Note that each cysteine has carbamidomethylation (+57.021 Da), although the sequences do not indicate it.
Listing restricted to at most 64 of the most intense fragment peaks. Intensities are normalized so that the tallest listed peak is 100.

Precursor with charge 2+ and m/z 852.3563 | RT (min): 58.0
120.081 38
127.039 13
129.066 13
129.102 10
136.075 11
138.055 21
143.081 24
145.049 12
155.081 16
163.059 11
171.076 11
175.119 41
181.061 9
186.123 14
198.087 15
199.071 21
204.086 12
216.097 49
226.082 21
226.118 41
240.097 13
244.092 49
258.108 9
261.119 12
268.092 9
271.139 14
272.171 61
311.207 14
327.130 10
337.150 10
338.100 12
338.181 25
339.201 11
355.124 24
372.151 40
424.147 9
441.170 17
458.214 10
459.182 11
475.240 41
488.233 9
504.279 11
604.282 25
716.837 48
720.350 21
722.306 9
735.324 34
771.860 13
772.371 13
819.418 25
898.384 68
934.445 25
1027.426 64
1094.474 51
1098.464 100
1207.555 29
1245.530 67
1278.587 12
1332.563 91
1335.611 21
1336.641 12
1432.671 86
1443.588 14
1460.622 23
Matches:
1) NEQSFAEYMEHYR: high, 99%
Modifications: none
Molecular formula: C74H102N20O25S
Calculated mass: 1702.7046 Da
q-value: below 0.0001
From protein: Dynein axonemal heavy chain 7 (Dnah7c, A0A087WR13)
Organism: Mus musculus
Residues whose order the peaks leave open: N1-E2
Explained peaks: 175.119 [y1]; 338.181 [y2]; 475.240 [y3]; 604.282 [y4]; 735.324 [y5]; 898.384 [y6]; 1027.426 [y7]; 1098.464 [y8]; 1245.530 [y9]; 1332.563 [y10]; 1460.622 [y11]; 244.092 [b2]; 372.151 [b3]; 459.182 [b4]; 458.214 [y3-NH3]; 1443.588 [y11-NH3]; 722.306 [y11-NH3^2]; 226.082 [b2-H2O]; 355.124 [b3-NH3]; 441.170 [b4-H2O]; 216.097 [a2]; 240.097 [internal-EQ-H2O]; 258.108 [internal-EQ]; 120.081 [Imm-F]; 136.075 [Imm-Y]
Probable co-eluting peptide: AAQPGALCDVSEELSR [z=2] - 143.081 [b2]; 271.139 [b3]; 504.279 [y4]; 720.350 [y6]; 819.418 [y7]; 934.445 [y8]; 1094.474 [y9]; 1207.555 [y10]; 1335.611 [y12]; 1432.671 [y13]

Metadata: The specimen is from Mus musculus. Proteomic profiling of mouse male germ cells isolated at nine sub-stages of spermatogenesis, from spermatogonia through meiosis to round spermatids. Each sample's peptides were split into five high-pH fractions and each fraction was analysed three times. Sample conditions: material: male germ cells; time: round spermatids; fraction: fraction 1. Peptides were generated by digestion with trypsin. Data were collected with HCD fragmentation on Q Exactive HF.